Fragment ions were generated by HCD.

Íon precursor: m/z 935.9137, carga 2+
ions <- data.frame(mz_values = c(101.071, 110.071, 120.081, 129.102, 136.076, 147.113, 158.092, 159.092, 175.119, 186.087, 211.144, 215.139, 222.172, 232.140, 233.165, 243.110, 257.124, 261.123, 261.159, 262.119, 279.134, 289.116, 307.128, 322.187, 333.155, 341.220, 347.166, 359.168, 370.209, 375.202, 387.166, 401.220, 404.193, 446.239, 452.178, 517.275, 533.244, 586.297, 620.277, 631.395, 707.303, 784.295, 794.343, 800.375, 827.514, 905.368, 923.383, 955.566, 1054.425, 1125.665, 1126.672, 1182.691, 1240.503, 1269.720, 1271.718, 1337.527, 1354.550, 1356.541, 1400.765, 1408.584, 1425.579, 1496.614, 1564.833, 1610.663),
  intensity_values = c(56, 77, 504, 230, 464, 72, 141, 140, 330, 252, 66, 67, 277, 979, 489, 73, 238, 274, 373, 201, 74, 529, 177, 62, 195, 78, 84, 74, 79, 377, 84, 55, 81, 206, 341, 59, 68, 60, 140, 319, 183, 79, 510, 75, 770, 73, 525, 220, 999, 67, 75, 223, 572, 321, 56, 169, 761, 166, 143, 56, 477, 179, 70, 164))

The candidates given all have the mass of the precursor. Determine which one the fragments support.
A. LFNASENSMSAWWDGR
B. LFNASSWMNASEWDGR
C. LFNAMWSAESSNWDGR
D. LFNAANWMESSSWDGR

The answer is LFNAANWMESSSWDGR, option D. Matches among the b and y ions: 10 for A, 10 for B, 10 for C and 18 for D.

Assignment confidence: confident, 99%
Interpreted peaks: 120.081: imm F; 158.092: y1-NH3; 159.092: imm W; 175.119: y1; 186.087: internal NA; 232.140: y2; 233.165: a2; 257.124: internal NAA; 261.159: b2; 262.119: internal FN; 333.155: internal FNA; 347.166: y3; 375.202: b3; 404.193: internal FNAA; 446.239: b4; 517.275: b5; 533.244: y4; 620.277: y5; 707.303: y6; 794.343: y7; 800.375: b7-NH3; 905.368: y8-H2O; 923.383: y8; 1054.425: y9; 1240.503: y10; 1337.527: y11-NH3; 1354.550: y11; 1425.579: y12; 1496.614: y13; 1610.663: y14